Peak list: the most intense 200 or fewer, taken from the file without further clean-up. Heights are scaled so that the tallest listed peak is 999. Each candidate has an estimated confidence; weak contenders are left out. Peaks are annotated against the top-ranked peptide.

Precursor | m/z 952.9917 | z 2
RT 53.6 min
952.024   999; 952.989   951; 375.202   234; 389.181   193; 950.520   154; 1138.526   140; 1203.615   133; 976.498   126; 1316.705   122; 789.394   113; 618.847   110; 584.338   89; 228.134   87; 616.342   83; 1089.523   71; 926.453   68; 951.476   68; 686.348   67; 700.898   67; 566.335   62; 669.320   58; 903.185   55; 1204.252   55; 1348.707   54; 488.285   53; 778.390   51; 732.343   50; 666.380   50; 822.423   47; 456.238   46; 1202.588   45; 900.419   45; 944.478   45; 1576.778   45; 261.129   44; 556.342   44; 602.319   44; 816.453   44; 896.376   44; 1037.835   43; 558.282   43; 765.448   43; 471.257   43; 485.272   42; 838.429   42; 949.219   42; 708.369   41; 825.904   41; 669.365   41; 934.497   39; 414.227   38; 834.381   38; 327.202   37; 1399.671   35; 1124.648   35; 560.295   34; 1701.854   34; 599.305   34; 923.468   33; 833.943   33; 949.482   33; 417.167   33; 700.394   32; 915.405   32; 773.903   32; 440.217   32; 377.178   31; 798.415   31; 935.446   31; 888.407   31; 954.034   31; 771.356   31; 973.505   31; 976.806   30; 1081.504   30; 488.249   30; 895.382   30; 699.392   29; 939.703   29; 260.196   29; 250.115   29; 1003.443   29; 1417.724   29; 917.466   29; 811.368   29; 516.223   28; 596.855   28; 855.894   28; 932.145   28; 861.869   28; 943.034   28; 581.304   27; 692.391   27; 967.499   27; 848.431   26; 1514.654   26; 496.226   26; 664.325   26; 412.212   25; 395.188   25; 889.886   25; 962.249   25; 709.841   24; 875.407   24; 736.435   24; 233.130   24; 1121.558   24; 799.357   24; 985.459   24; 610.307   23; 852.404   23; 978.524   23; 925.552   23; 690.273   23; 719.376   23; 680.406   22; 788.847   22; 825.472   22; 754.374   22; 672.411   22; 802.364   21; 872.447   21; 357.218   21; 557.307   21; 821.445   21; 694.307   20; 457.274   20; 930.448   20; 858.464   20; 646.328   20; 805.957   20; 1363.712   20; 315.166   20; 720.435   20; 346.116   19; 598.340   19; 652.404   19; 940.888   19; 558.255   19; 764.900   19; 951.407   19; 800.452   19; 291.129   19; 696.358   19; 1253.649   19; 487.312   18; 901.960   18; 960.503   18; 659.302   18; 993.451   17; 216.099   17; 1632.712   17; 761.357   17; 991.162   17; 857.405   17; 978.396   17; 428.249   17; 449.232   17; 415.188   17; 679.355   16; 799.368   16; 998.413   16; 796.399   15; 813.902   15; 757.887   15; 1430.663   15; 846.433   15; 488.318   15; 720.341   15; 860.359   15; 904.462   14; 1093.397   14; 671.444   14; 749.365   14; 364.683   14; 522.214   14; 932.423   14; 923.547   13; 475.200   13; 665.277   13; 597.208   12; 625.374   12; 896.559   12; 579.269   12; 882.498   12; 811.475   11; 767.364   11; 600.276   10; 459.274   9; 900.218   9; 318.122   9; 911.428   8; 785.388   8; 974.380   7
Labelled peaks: 926.453 is y8 | 1089.523 is y9 +Y | 228.134 is b2 +NL | 375.202 is b3 +F | 488.285 is b4 +L | 616.342 is b5 +Q | 816.453 is b7 +SL | 1701.854 is b14 | 1399.671 is y12-H2O | 471.257 is b4-NH3 | 686.348 is b6-NH3 | 944.478 is parent-NH3^2 | 952.989 is parent^2
ID: NLFLQSLYEEEHVVGK
Estimated confidence: 99%
Formula: C87H133N21O27 | Precursor mass error: +0.5 ppm | Intensity explained: 21% | Cleavages seen: 7 of 15 | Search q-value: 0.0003 | Observed mass: 1903.969 Da | Order taken from the database: N1-L2, S6-L7, E9-V14, G15-K16

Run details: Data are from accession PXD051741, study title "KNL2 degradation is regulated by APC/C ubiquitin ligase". The sample is from Arabidopsis thaliana. Proteins were proteolysed with trypsin. MS instrument: maXis.